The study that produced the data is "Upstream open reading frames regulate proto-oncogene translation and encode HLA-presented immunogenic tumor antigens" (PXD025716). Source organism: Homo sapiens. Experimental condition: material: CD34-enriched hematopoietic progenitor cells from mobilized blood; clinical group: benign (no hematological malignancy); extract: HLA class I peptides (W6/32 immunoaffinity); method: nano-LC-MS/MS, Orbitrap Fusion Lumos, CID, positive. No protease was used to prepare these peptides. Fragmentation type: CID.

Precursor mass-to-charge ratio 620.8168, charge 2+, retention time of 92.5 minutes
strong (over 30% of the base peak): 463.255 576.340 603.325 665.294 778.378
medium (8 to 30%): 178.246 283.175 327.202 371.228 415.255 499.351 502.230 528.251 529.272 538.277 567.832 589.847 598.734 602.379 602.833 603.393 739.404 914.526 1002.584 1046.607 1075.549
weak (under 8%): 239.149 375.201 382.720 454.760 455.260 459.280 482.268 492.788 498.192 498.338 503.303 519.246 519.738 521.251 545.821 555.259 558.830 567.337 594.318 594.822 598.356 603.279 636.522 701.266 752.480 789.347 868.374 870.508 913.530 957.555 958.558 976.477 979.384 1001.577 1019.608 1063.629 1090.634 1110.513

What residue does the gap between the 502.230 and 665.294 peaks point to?
The separation is 163.064, consistent with tyrosine (Y) at residue mass 163.063.

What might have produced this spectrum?
AFPGEYIPTVF (prob. 0.99)

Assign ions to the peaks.
463.255 is y4+; 502.230 is b5+; 576.340 is y5+; 665.294 is b6+; 739.404 is y6+; 778.378 is b7+; 976.477 is b9+; 1075.549 is b10+

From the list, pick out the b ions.
b5, b6, b7, b9 and b10.

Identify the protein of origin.
Ras-related C3 botulinum toxin substrate 1 (RAC1, P63000), residues 27 to 37; the same sequence is also encoded elsewhere (other genes: 2).

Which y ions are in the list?
y4, y5 and y6.

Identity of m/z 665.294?
The ion at m/z 665.294 is b6+, corresponding to the first 6 residues (AFPGEY), charge 1+.